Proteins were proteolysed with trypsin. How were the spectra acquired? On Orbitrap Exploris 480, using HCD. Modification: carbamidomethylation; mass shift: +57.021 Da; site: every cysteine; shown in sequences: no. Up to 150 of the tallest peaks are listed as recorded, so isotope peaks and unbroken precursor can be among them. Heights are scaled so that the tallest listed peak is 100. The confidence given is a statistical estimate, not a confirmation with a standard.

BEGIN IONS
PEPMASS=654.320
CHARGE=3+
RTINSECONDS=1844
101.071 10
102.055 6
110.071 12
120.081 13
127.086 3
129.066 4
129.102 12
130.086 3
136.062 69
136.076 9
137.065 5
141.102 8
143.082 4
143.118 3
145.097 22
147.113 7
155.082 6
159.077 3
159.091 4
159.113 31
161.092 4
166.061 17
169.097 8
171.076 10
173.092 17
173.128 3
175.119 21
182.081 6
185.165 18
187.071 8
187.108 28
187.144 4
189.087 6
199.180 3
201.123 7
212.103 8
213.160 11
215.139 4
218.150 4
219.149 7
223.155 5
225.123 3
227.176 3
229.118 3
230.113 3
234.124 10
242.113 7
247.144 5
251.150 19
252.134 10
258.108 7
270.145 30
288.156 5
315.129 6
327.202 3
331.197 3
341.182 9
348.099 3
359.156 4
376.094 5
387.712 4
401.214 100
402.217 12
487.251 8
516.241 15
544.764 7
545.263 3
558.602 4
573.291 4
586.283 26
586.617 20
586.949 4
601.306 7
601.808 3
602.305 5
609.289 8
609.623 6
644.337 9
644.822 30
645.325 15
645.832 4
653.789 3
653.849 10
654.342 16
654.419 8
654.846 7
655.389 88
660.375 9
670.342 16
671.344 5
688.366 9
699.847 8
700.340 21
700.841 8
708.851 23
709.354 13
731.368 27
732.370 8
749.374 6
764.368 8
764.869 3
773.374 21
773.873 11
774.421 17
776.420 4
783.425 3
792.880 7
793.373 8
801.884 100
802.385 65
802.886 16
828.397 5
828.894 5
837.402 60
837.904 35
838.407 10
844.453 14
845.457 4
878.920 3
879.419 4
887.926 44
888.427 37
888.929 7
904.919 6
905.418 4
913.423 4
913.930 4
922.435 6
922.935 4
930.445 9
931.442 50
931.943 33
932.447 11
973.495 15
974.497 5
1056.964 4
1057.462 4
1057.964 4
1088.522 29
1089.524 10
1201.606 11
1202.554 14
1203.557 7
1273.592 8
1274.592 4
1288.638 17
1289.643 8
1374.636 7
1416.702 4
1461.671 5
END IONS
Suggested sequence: VSTAGEQSLDELSKDPER
ID confidence: 0.99
PTMs: none
Elemental formula: C80H133N23O34
Calculated monoisotopic mass: 1959.9385 Da
Bond coverage: 16 of 17
From protein: Flavin-dependent thymidylate synthase (thyX, A0ABY3H2W4)
Precursor neutral mass: 1959.938 Da
Fragment ions: 175.119 = y1, 401.214 = y3, 516.241 = y4, 644.337 = y5, 731.368 = y6, 844.453 = y7, 973.495 = y8, 487.251 = y8 2+, 1088.522 = y9, 544.764 = y9 2+, 1201.606 = y10, 601.306 = y10 2+, 1288.638 = y11, 644.822 = y11 2+, 1416.702 = y12, 708.851 = y12 2+, 773.374 = y13 2+, 801.884 = y14 2+, 837.402 = y15 2+, 558.602 = y15 3+, 887.926 = y16 2+, 931.442 = y17 2+, 187.108 = b2, 288.156 = b3, 699.847 = y12-H2O 2+, 700.340 = y12-NH3 2+, 764.368 = y13-H2O 2+, 792.880 = y14-H2O 2+, 793.373 = y14-NH3 2+, 828.397 = y15-H2O 2+, 828.894 = y15-NH3 2+, 878.920 = y16-H2O 2+, 922.435 = y17-H2O 2+, 169.097 = b2-H2O, 270.145 = b3-H2O, 341.182 = b4-H2O, 159.113 = a2, 129.066 = int(AG), 145.097 = int(TA-CO), 155.082 = int(TA-H2O), 159.077 = int(GE-CO), 161.092 = int(ST-CO), 171.076 = int(ST-H2O), 173.092 = int(TA), 173.128 = int(SL-CO), 187.071 = int(GE), 189.087 = int(ST), 201.123 = int(SL), 212.103 = int(TAG-H2O), 229.118 = int(LD), 230.113 = int(TAG), 258.108 = int(EQ), 315.129 = int(GEQ), 359.156 = int(TAGE), 101.071 = Imm-Q, 102.055 = Imm-E, 402.217 = y3 isotope, 545.263 = y9 2+ isotope, 601.808 = y10 2+ isotope, 602.305 = y10 2+ 2nd isotope, 645.325 = y11 2+ isotope, 645.832 = y11 2+ 2nd isotope, 700.841 = y12-NH3 2+ isotope, 709.354 = y12 2+ isotope, 732.370 = y6 isotope, 764.869 = y13-H2O 2+ isotope, 773.873 = y13 2+ isotope, 802.385 = y14 2+ isotope, 802.886 = y14 2+ 2nd isotope, 837.904 = y15 2+ isotope, 838.407 = y15 2+ 2nd isotope, 845.457 = y7 isotope, 879.419 = y16-H2O 2+ isotope, 888.427 = y16 2+ isotope, 888.929 = y16 2+ 2nd isotope, 922.935 = y17-H2O 2+ isotope, 931.943 = y17 2+ isotope, 932.447 = y17 2+ 2nd isotope, 974.497 = y8 isotope, 1089.524 = y9 isotope, 1289.643 = y11 isotope